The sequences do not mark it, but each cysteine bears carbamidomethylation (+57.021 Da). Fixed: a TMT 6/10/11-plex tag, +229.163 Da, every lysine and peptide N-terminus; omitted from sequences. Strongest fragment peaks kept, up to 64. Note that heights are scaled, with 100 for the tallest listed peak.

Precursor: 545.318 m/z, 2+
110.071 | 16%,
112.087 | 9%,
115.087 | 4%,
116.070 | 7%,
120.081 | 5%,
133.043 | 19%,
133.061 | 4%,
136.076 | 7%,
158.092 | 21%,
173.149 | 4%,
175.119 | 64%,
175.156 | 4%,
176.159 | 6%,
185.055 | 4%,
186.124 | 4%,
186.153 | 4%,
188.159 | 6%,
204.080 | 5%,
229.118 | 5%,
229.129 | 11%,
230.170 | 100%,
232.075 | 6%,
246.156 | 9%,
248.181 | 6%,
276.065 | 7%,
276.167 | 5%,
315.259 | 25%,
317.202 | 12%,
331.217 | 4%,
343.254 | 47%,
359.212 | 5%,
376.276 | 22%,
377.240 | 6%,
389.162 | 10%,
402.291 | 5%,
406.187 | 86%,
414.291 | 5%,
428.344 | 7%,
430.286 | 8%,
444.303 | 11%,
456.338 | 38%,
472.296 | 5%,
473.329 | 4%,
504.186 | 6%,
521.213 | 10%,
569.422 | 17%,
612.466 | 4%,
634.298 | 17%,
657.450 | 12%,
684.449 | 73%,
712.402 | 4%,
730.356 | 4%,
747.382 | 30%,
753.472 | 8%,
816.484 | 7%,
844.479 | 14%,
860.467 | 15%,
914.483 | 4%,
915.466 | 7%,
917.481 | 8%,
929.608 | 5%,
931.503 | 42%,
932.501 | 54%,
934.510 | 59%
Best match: LILDCAR - confident, 98%
Chemical formula: C44[13C]4H85N12[15N]O13S
Matched intensity: 62%
Bonds covered: 6 of 6
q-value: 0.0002
Order taken from the database: none
Ions assigned:
- 112.087: R-NH3 immonium
- 133.043: C(cam) immonium
- 158.092: y1-NH3
- 175.119: y1
- 204.080: int CA-CO
- 229.118: int LD
- 229.129: y2-NH3
- 230.170: tag ion
- 232.075: int CA
- 246.156: y2
- 276.065: int DC
- 315.259: a1
- 343.254: b1
- 389.162: y3-NH3
- 406.187: y3
- 428.344: a2
- 456.338: b2
- 504.186: y4-NH3
- 521.213: y4
- 569.422: b3
- 634.298: y5
- 684.449: b4
- 730.356: y6-NH3
- 747.382: y6
- 816.484: a5
- 844.479: b5

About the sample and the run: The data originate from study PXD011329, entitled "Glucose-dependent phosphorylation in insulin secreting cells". Sample origin: Rattus norvegicus. Experimental condition: strain: INS-1E; material: cell lysate; medium: Krebs-Ringer bicarbonate HEPES buffer; multiplexed conditions: high glucose 16.7 mM and low glucose 2.5 mM at 5, 30 and 60 min. The enzyme used for digestion was trypsin. Run on LTQ Orbitrap Elite.